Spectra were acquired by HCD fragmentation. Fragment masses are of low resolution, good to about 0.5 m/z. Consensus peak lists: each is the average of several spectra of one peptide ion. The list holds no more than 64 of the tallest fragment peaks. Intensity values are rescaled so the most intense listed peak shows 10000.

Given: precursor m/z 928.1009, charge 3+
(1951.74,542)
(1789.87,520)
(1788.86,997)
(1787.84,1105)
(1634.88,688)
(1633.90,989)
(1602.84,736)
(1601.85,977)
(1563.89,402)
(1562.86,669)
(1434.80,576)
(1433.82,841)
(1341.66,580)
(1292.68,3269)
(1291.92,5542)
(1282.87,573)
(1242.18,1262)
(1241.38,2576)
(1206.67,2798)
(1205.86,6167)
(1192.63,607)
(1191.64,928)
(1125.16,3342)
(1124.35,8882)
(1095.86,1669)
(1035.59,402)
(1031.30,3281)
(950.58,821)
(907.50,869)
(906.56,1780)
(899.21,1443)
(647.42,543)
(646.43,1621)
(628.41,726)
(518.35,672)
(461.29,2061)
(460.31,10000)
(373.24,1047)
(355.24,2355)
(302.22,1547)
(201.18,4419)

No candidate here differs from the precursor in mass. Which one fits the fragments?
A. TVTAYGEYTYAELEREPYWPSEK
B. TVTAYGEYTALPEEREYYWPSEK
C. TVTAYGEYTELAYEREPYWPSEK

Answer A: TVTAYGEYTYAELEREPYWPSEK. Matched b and y ions: 19 for A, 12 for B and 16 for C.

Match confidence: 0.99
Annotation: 460.31 -> y4, 646.43 -> y5, 906.56 -> y7, 1035.59 -> y8, 1191.64 -> y9, 1433.82 -> y11, 1562.86 -> y12, 1633.90 -> y13, 899.21 -> y14^2+, 1031.30 -> y16^2+, 1095.86 -> y17^2+, 1124.35 -> y18^2+, 1205.86 -> y19^2+, 1241.38 -> y20^2+, 1291.92 -> y21^2+, 201.18 -> b2, 302.22 -> b3, 373.24 -> b4, 628.41 -> y5-H2O, 1282.87 -> y21-H2O^2+, 355.24 -> b4-H2O, 461.29 -> y4 13C, 647.42 -> y5 13C, 907.50 -> y7 13C, 1192.63 -> y9 13C, 1434.80 -> y11 13C, 1563.89 -> y12 13C, 1634.88 -> y13 13C